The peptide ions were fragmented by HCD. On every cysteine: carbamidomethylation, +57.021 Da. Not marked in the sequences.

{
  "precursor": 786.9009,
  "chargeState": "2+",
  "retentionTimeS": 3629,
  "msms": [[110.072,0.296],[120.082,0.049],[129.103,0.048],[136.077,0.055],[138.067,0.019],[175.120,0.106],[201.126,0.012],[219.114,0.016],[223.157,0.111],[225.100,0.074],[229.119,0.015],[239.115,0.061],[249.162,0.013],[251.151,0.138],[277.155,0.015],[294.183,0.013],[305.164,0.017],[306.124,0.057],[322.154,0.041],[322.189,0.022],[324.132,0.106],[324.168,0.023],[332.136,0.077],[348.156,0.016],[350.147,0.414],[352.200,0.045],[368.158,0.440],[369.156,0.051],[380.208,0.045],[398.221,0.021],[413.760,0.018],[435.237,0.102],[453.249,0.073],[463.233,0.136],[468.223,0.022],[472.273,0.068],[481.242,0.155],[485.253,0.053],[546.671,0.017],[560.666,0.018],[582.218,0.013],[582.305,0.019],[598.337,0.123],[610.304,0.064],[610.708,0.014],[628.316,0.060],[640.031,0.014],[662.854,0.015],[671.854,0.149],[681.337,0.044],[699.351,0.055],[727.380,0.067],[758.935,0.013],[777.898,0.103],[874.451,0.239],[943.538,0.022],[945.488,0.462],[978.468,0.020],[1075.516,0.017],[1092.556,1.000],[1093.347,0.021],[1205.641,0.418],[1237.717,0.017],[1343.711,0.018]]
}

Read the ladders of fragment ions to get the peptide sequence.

The precursor sits at m/z 786.9009 with charge 2+, so the neutral mass is 1571.787 Da.

Reading from the C-terminal end, the y series starts at water plus a proton (19.018):
y1 175.120: +156.102 = R
y2 322.189: +147.069 = F
y3 485.253: +163.064 = Y
y4 598.337: +113.084 = L/I
y5 727.380: +129.043 = E
y6 874.451: +147.071 = F
y7 945.488: +71.037 = A
y8 1092.556: +147.068 = F
y9 1205.641: +113.085 = L/I
Intact peptide (MH+) less the final y ion: 367.15 = a stretch of undetermined residues

b series, reading in from the N-terminus, initial value a proton (1.007):
b(n) 368.158: +367.151 = a stretch of undetermined residues
b(n) 481.242: +113.084 = L/I
b(n) 628.316: +147.074 = F
b(n) 699.351: +71.035 = A

Together the steps give (367.151 Da)LFAFELYFR, with each open stretch written as its mass. I and L are not distinguished.

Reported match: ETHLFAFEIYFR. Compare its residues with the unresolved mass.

Gap 367.151 -> ETH (367.149)
Calculated mass 1571.777 Da; observed 1571.787 Da.

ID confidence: very strong
Ion assignments: 110.072 H immonium; 120.082 F immonium; 136.077 Y immonium; 175.120 y1; 219.114 FA internal; 223.157 HL-CO internal; 239.115 TH internal; 249.162 IY-CO internal; 251.151 HL internal; 277.155 IY internal; 305.164 y2-NH3; 322.189 y2; 348.156 AFE internal; 350.147 b3-H2O; 352.200 THL internal; 368.158 b3; 398.221 HLF internal; 453.249 a4; 463.233 b4-H2O; 468.223 y3-NH3; 481.242 b4; 485.253 y3; 598.337 y4; 610.304 b5-H2O; 628.316 b5; 662.854 y10-H2O++; 671.854 y10++; 681.337 b6-H2O; 699.351 b6; 727.380 y5; 777.898 p-H2O++; 874.451 y6; 945.488 y7; 1092.556 y8; 1205.641 y9